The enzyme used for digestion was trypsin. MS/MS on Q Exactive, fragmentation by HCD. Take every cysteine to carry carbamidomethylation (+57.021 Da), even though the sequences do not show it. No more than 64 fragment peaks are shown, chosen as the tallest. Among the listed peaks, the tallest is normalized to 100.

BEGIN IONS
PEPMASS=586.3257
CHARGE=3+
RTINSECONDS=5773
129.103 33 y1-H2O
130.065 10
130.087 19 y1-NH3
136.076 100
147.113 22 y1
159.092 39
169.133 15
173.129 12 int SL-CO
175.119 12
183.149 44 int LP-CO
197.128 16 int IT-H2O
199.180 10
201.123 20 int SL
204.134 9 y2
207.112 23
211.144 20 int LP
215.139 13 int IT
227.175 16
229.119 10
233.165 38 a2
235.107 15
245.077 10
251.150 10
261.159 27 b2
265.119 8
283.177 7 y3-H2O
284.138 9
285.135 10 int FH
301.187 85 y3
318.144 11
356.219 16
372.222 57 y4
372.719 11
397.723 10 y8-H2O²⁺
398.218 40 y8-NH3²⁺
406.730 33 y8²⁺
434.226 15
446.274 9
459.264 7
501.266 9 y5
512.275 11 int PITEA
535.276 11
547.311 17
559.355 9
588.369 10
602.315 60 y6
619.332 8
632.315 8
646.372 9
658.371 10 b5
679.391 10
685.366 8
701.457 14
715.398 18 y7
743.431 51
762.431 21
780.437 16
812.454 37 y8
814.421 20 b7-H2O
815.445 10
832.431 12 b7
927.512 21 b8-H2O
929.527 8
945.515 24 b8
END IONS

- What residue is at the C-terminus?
  Lysine (K).

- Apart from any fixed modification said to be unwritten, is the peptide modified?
  None to report.

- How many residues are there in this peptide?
  Its length is 16 residues.

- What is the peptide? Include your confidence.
  LFIFHSSLPITEAPGK (very strong, 99%)

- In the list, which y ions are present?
  y1, y2, y3, y4, y5, y6, y7 and y8.

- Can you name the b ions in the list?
  b2, b5, b7 and b8.

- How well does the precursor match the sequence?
  Computed m/z 586.3259, giving -0.4 ppm error.